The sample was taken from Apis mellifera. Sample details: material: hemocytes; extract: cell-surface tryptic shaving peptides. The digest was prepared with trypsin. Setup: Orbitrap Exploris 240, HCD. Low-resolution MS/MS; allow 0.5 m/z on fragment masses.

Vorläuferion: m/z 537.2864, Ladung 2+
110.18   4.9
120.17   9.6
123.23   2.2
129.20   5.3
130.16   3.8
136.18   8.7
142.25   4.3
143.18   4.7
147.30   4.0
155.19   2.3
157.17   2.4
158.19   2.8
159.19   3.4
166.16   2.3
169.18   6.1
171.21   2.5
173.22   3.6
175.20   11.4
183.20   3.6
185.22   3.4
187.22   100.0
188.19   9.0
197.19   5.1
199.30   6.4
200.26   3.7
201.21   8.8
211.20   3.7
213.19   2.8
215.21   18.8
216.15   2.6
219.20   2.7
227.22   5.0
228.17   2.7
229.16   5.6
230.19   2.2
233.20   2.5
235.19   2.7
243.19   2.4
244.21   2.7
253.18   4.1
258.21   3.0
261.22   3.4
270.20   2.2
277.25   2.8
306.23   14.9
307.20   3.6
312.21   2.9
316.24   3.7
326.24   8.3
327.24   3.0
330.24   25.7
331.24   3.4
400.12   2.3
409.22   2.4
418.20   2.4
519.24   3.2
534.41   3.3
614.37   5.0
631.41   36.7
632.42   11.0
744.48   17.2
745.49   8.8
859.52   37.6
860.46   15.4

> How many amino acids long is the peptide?
9 amino acid residues.

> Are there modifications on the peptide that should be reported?
Negative.

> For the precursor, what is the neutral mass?
Computed: 1072.558 Da. Method: (m/z − 1.00728) × 2.

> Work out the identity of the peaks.
y1: 175.20
y2: 306.23
y4: 534.41
y5: 631.41
y5 2+: 316.24
y6: 744.48
y7: 859.52
b2: 215.21
b3: 330.24
y1-H2O: 157.17
y1-NH3: 158.19
y3-NH3: 418.20
y5-NH3: 614.37
b2-H2O: 197.19
b3-H2O: 312.21
a2: 187.22
y5 isotope: 632.42
y6 isotope: 745.49
y7 isotope: 860.46

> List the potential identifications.
TIDLPVEMR (0.99)

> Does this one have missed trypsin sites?
No.

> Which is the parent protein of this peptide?
Heat shock 70 kDa protein 4 isoform X1 (LOC408706, A0A7M7R918), residues 605 to 613 (shared; other genes: 1).

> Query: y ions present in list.
y1, y2, y4, y5, y6 and y7.

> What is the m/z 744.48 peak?
Ion y6 is the peak at m/z 744.48: the last 6 residues (LPVEMR), charge 1+.